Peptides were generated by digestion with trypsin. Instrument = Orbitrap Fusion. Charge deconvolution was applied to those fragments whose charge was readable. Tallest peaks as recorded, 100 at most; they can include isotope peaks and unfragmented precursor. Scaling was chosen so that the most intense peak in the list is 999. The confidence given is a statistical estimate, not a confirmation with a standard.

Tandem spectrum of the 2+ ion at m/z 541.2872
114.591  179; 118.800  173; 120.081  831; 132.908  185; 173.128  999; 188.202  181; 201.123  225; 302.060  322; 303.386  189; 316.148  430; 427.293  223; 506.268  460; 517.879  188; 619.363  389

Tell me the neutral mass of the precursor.
From (m/z − 1.00728) × 2 we get 1080.560 Da.

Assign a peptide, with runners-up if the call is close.
SLDFLPFSR
Estimated confidence: confident

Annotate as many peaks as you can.
y4 at 506.268; y5 +L at 619.363; b2 +SL at 201.123; b3 +D at 316.148; a2 at 173.128; imm(F) at 120.081

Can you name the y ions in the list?
y4 and y5.

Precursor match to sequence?
Calculation gives m/z 541.2875, hence an error of -0.5 ppm.